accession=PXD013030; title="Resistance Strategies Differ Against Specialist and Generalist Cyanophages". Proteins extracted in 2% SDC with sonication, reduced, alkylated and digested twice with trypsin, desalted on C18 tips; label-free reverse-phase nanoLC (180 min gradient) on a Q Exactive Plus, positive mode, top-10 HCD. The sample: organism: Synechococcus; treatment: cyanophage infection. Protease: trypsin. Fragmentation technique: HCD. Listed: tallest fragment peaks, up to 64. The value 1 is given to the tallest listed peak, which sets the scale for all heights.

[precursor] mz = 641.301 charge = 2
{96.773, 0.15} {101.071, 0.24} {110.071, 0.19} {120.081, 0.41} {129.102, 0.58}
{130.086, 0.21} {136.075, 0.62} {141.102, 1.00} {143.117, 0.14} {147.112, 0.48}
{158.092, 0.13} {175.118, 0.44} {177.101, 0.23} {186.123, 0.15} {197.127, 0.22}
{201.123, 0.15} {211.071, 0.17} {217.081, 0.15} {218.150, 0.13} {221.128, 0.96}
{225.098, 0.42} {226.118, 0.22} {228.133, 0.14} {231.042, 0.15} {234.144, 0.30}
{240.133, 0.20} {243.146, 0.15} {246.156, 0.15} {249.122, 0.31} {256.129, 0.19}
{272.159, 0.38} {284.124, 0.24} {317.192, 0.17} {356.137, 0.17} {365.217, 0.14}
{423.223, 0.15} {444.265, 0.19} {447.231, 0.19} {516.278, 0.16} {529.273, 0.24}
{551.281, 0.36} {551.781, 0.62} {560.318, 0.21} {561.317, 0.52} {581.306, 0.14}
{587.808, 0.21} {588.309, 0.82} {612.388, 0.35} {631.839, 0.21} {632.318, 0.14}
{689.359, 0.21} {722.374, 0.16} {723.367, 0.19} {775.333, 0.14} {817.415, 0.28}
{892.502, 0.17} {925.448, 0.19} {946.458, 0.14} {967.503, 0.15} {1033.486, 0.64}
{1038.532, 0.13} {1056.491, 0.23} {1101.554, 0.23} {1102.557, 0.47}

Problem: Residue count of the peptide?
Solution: Residue count: 11.

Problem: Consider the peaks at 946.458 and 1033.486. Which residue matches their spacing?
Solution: The difference is 87.028, which corresponds to serine (S), residue mass 87.032.

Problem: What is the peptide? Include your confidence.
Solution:
- TFSEQEINTGR (fairly confident, 90%)

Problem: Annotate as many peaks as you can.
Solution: 221.13 -> a2+, 1033.49 -> y9+, 175.12 -> y1+, 120.08 -> immonium F, 249.12 -> b2+, 817.42 -> y7+, 101.07 -> immonium Q, 689.36 -> y6+, 560.32 -> y5+, 447.23 -> y4+, 946.46 -> y8+, 158.09 -> y1-NH3+